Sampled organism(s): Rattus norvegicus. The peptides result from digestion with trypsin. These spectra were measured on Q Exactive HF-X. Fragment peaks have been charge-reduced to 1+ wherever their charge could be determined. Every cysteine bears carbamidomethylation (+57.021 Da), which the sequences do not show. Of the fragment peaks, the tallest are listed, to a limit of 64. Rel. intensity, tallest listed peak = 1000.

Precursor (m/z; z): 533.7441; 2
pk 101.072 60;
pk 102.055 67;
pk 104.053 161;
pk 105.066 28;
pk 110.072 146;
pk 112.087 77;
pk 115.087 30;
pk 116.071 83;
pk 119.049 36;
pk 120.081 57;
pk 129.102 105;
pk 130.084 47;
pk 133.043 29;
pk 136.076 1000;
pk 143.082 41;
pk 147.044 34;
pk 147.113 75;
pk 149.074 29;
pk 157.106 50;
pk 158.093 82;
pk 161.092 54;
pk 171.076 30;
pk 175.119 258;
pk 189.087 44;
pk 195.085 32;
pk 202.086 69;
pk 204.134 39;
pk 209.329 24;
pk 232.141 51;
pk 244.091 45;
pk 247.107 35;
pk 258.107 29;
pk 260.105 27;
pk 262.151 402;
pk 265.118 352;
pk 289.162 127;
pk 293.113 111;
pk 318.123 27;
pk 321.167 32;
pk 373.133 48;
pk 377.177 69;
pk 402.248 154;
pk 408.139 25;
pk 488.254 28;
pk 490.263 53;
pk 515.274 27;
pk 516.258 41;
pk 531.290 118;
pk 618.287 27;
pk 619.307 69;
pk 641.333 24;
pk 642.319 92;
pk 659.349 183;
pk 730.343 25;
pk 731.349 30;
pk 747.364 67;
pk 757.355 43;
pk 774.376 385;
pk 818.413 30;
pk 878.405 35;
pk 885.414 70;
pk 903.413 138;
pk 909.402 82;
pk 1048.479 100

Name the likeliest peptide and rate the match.
YEDQELGGR
Conf.: secure

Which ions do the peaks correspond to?
ion	m/z
Q immonium	101.072
E immonium	102.055
R-NH3 immonium	112.087
Y immonium	136.076
y1-NH3	158.093
y1	175.119
y2	232.141
internal QE	258.107
a2	265.118
y3	289.162
b2	293.113
internal EDQ	373.133
y4	402.248
b3	408.139
y5	531.290
y6-H2O	641.333
y6-NH3	642.319
y6	659.349
y7-NH3	757.355
y7	774.376
y8-H2O	885.414
y8	903.413

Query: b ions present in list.
b2 and b3.

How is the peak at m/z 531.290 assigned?
m/z 531.290 corresponds to y5, i.e. the last 5 residues (ELGGR), charge 1+.

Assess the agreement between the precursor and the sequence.
Referenced to the computed m/z of 533.7436, the error is +0.9 ppm.

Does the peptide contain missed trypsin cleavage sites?
No missed cleavages.